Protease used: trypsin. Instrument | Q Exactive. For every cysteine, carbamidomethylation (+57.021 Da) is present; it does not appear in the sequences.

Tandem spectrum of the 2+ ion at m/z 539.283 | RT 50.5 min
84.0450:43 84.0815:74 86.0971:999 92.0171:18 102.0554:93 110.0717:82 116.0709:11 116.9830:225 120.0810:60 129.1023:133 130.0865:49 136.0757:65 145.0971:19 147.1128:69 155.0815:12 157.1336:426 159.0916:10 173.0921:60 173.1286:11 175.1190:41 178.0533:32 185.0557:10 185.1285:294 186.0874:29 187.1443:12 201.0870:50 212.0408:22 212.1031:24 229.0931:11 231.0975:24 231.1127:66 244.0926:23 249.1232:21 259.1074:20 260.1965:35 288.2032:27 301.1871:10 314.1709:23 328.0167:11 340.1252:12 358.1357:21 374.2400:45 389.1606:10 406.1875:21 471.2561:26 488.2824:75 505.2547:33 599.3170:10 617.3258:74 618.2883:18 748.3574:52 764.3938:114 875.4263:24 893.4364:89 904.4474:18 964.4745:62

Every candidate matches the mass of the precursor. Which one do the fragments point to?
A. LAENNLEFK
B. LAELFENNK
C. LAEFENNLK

Candidate C, LAEFENNLK. Match counts for b and y ions: 6 for A, 6 for B and 10 for C.

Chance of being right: 99%
Fragment annotation: 86.0971 (imm. L/I) | 157.1336 (a2) | 185.1285 (b2) | 129.1023 (y1-H2O) | 764.3938 (y6) | 102.0554 (imm. E) | 893.4364 (y7) | 488.2824 (y4) | 84.0815 (imm. K-NH3) | 617.3258 (y5) | 147.1128 (y1) | 964.4745 (y8) | 173.0921 (AE-CO internal) | 120.0810 (imm. F) | 201.0870 (AE internal) | 130.0865 (y1-NH3) | 374.2400 (y3) | 84.0450 (imm. E-H2O) | 260.1965 (y2) | 471.2561 (y4-NH3) | 875.4263 (y7-H2O) | 244.0926 (EN internal) | 314.1709 (b3) | 358.1357 (ENN internal) | 340.1252 (ENN-H2O internal) | 229.0931 (NN internal) | 599.3170 (y5-H2O)